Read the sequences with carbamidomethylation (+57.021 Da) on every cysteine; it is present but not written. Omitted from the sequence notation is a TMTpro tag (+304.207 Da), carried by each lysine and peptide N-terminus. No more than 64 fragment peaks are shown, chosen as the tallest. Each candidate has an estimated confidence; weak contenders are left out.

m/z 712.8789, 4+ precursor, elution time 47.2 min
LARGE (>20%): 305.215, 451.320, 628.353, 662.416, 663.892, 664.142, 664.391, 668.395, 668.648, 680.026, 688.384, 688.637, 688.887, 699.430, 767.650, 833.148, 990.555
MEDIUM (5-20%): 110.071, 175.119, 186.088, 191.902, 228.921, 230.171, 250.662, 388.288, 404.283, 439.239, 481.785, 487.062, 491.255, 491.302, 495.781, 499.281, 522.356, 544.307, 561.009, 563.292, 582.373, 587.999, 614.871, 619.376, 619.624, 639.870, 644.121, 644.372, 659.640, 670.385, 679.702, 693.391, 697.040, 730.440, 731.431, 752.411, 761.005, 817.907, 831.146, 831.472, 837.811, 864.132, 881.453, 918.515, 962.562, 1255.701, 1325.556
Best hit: REETGIPVS[+79.9663]PHKS[+79.9663]PGGK
Match probability: 0.99
PTMs: phosphorylation on S9 and phosphorylation on S13 | Chemical formula: C100[13C]21H203N27[15N]6O40P2 | Calculated monoisotopic mass: 2847.4867 Da | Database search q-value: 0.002 | Protein match: Histone acetyltransferase KAT6B (Kat6b, Q8BRB7) | Order not shown by the fragments: R1-G5, V8-S9, P10-S13, P14-G16
Labelled peaks:
- 451.320: y1
- 662.416: y4
- 499.281: y8^3
- 881.453: y10^2
- 439.239: b5^2
- 990.555: b6
- 495.781: b6^2
- 544.307: b7^2
- 731.431: y5-98
- 582.373: y6-98^2
- 699.430: y8-98^2
- 1255.701: b9-98
- 628.353: b9-98^2
- 962.562: a6
- 688.384: precursor-98^4
- 110.071: immonium H
- 305.215: cleaved tag
- 688.637: precursor-98^4+i
- 688.887: precursor-98^4+2i

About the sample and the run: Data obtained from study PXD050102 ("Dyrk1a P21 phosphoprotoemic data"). The specimen is from Mus musculus. Conditions of this sample: material: whole brain; time: postnatal day 21; extract: phosphopeptide immunoaffinity enrichment. Digestion was done with trypsin. Fragmentation: HCD; instrument: Orbitrap Fusion.